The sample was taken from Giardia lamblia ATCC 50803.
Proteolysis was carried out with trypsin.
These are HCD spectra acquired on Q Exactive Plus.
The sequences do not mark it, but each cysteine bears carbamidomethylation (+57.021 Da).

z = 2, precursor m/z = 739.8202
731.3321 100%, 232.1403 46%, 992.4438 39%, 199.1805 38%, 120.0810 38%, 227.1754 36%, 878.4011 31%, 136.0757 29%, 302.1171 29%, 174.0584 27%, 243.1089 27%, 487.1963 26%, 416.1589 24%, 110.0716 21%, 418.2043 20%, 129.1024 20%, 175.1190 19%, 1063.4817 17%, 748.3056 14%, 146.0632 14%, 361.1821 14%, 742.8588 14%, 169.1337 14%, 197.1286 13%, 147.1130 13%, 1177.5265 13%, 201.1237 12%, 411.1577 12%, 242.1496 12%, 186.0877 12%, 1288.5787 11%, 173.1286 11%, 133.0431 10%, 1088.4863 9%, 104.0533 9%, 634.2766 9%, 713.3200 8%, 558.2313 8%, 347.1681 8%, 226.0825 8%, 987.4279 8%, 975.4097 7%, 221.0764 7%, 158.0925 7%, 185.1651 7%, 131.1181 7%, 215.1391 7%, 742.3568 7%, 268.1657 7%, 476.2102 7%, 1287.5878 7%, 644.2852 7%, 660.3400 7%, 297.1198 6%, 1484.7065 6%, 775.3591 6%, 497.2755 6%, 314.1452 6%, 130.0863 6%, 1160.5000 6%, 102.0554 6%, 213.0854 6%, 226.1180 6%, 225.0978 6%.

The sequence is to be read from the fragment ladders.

The precursor m/z of 739.8202 at charge 2+ translates to a neutral mass of 1477.626 Da.

Take water plus a proton (19.018) as the start and read the y series from the C-terminus:
y1 175.1190: +156.1012 = R
y2 232.1403: +57.0213 = G
y3 347.1681: +115.0278 = D
y4 418.2043: +71.0362 = A
y6 634.2766: +216.0723 = a gap, perhaps D + T, or E + S
y7 731.3321: +97.0555 = P
y8 878.4011: +147.0690 = F
y9 992.4438: +114.0427 = N
y10 1063.4817: +71.0379 = A
y11 1177.5265: +114.0448 = N
MH+ - last y ion: 301.11 = a gap, perhaps D + W

b series, N-terminal end first, starting from the mass of a proton (1.007):
b1 174.0584: +173.0511 = M with the terminal +42.01
b2 302.1171: +128.0587 = Q
b3 416.1589: +114.0418 = N
b4 487.1963: +71.0374 = A
b6 748.3056: +261.1093 = a gap, perhaps F + N

Combined: [+42.0106]-MQNANFP[216.0723]ADGR. These steps give only the mass of each gap.

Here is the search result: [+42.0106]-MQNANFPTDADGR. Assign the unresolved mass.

216.0723 = TD (calculated 216.075)
Whole peptide: calculated 1477.626 Da, measured 1477.626.

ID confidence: 99%
Assigned peaks: 175.1190: y1; 232.1403: y2; 347.1681: y3; 418.2043: y4; 634.2766: y6; 731.3321: y7; 878.4011: y8; 992.4438: y9; 1063.4817: y10; 1177.5265: y11; 174.0584: b1; 302.1171: b2; 416.1589: b3; 487.1963: b4; 748.3056: b6; 158.0925: y1-NH3; 713.3200: y7-H2O; 975.4097: y9-NH3; 1160.5000: y11-NH3; 644.2852: y12-H2O++; 146.0632: a1; 186.0877: internal-NA; 243.1089: internal-QN; 314.1452: internal-QNA; 104.0533: immonium M; 120.0810: immonium F